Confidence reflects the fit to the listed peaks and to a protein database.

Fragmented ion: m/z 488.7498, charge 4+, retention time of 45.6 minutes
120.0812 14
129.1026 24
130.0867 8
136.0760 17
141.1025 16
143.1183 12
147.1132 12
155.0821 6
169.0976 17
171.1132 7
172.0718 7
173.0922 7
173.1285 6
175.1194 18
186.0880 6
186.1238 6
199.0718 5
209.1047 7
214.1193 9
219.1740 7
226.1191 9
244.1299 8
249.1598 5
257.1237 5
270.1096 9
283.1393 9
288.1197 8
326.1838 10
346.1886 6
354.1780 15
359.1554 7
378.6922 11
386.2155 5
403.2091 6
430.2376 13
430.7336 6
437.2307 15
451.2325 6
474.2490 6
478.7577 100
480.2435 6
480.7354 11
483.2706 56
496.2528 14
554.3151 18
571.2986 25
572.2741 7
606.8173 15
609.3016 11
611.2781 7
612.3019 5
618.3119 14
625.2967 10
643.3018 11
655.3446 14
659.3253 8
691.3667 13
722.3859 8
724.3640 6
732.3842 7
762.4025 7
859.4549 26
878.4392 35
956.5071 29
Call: GGVDTAAAPAGGAPPAHAPGPGR
Probability correct: 0.99
Modified residues: none | Molecular formula: C83H130N28O27 | Monoisotopic mass: 1950.9660 Da | Mass error: +2.1 ppm | Explained intensity: 62% | From protein: EKC/KEOPS complex subunit LAGE3 (LAGE3, Q14657) | Neutral mass: 1950.970 Da
Peak labels:
int. AP-CO	141.1025
int. PG	155.0821
int. AP	169.0976
int. TA	173.0922
y1	175.1194
int. AGG	186.0880
a3	186.1238
int. AH	209.1047
b3	214.1193
int. PAG	226.1191
int. TAA	244.1299
int. AGGA	257.1237
int. DTA-H2O	270.1096
int. PAGG	283.1393
int. DTA	288.1197
y7 2+	346.1886
int. PAGGA	354.1780
int. DTAA	359.1554
y4	386.2155
int. PPAH	403.2091
y15 3+	437.2307
int. PAGGAP	451.2325
int. PPAHA	474.2490
y10 2+	478.7577
y5	483.2706
y13 2+	571.2986
b7	572.2741
y14 2+	606.8173
b8-H2O	625.2967
b8	643.3018
y15 2+	655.3446
y7	691.3667
y8	762.4025
y9	859.4549
y10	956.5071

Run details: The sample was prepared from Homo sapiens. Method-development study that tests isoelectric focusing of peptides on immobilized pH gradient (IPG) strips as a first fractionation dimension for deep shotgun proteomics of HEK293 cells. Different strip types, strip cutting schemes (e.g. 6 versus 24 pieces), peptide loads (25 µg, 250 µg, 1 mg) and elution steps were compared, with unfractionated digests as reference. Recorded for this sample: run type: fraction series; strain: HEK293; material: cells; dose: 250 µg peptide; fraction: 06. Cleavage enzyme: trypsin. Fragmentation technique: HCD.